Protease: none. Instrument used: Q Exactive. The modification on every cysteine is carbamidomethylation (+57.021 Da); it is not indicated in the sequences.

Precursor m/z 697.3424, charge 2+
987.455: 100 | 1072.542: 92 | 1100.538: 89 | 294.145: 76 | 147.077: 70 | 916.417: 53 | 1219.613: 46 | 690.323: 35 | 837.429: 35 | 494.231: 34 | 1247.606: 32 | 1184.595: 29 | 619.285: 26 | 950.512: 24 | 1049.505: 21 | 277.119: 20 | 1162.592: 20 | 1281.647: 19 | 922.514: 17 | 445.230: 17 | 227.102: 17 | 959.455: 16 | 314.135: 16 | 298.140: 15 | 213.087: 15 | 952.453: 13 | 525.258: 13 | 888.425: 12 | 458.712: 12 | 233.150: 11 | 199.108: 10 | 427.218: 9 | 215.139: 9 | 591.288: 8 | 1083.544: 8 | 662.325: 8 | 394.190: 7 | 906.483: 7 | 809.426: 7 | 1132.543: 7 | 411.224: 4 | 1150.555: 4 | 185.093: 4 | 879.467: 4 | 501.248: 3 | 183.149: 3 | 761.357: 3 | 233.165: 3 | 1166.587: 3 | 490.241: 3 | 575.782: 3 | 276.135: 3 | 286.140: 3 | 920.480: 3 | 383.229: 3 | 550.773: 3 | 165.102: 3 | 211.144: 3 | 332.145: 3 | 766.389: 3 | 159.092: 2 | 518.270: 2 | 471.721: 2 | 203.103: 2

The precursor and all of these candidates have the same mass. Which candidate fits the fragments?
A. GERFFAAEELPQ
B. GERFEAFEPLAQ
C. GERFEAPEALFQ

Option C. Matching the b and y ions to the spectrum gives 5 for A, 5 for B and 13 for C.

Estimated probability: 99%
Labelled peaks:
987.455: b9
1072.542: a10
1100.538: b10
294.145: y2
147.077: y1
916.417: b8
1219.613: a11
690.323: b6
494.231: b9++
1247.606: b11
619.285: b5
277.119: y2-NH3
227.102: PE internal
959.455: a9
298.140: EAP internal
888.425: a8
458.712: b8++
199.108: PE-CO internal
591.288: a5
662.325: a6
394.190: b7++
411.224: PEAL internal
490.241: b4
276.135: y2-H2O
550.773: b10++